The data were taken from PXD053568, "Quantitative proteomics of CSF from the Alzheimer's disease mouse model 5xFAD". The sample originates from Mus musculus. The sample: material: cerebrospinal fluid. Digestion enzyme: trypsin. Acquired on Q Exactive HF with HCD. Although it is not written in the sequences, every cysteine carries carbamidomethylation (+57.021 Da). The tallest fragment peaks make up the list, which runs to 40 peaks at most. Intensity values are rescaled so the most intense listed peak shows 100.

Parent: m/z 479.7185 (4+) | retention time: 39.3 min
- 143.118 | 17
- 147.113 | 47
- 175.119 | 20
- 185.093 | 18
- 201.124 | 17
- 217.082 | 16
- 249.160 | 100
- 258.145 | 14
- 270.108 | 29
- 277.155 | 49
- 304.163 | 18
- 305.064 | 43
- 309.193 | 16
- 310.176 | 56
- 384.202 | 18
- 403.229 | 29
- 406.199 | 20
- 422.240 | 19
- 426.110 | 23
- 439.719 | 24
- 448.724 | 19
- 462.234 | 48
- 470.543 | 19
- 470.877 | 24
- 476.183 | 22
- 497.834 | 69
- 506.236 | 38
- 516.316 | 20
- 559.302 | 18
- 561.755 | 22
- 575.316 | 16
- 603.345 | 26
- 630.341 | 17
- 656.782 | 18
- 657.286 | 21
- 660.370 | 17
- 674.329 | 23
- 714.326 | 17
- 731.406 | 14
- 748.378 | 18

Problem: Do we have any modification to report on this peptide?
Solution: Yes. To report: deamidation on N9.

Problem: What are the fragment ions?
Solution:
y1	147.113
a2	249.160
y2-17	258.145
internal PGD	270.108
b2	277.155
y6^2	384.202
b3	406.199
y3	422.240
y7-18^2	439.719
y7^2	448.724
y12^3	470.543
y12^3 iso1	470.877
y8^2	506.236
y4	559.302
y9-18^2	561.755
y5	630.341
y11^2	656.782
y11^2 iso1	657.286

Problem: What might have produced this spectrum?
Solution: YLETPGDEN[+0.9840]EHAHFQK - confident, 98%